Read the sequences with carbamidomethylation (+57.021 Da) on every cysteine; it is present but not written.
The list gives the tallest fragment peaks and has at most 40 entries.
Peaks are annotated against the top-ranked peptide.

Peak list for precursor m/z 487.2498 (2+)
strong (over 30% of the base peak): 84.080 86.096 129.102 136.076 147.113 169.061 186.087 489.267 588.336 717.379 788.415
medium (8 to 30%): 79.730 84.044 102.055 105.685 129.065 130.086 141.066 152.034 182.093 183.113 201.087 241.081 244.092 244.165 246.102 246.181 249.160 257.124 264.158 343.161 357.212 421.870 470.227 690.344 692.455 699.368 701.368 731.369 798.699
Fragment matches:
84.044 → imm(E-H2O)
84.080 → imm(K-NH3)
102.055 → imm(E)
129.102 → y1-H2O
130.086 → y1-NH3
147.113 → y1
169.061 → b2-NH3
186.087 → b2
201.087 → internal AE
244.092 → internal DQ
246.181 → y2
257.124 → b3
343.161 → internal VDQ
357.212 → y3-NH3
489.267 → y4
588.336 → y5
699.368 → y6-H2O
717.379 → y6
788.415 → y7
First choice: GQAEVDQVK [0.99]
PTMs: none
Molecular formula: C40H68N12O16
Error: -2.6 ppm
Share of listed intensity explained: 69%
Cleavages seen: 6 of 8
Protein's organism: Prevotella intermedia
Stretches of unproven order: G1-Q2, D6-Q7

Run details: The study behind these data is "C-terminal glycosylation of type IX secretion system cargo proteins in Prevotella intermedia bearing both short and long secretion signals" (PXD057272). The origin of the sample is Prevotella intermedia ATCC 25611 = DSM 20706. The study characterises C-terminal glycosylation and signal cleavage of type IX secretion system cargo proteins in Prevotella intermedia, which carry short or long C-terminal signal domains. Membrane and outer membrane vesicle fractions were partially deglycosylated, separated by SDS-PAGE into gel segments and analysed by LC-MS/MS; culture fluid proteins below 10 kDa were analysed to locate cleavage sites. The protease used was trypsin. The peptides were measured on Orbitrap Fusion Lumos.